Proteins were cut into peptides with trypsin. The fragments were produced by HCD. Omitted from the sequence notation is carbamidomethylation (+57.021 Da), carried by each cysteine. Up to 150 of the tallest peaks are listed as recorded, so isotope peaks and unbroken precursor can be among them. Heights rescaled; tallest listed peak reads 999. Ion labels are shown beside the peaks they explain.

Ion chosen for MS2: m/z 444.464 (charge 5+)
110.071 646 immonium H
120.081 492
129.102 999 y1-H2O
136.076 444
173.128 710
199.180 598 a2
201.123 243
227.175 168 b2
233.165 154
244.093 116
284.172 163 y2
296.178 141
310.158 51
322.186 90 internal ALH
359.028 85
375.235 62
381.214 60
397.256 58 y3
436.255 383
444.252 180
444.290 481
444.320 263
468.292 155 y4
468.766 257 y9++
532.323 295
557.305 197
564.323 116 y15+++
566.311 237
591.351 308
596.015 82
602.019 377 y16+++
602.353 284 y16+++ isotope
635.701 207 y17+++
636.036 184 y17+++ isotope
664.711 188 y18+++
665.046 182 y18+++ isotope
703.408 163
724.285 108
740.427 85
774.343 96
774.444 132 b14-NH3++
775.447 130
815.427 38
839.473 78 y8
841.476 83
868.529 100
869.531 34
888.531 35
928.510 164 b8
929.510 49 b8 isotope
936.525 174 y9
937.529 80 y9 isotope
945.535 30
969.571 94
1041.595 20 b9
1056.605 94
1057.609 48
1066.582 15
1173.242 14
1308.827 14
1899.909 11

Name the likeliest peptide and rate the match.
#1 ILSTIDRELLKPNASVALHK	confident, 99%

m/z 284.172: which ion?
What appears at m/z 284.172 is y2, namely the last 2 residues (HK), charge 1+.

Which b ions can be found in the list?
b2, b8 and b9.

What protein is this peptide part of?
26S proteasome regulatory subunit 6B (PSMC4, P43686), residues 115 to 134.

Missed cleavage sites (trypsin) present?
Yes: after R7 (1 in all).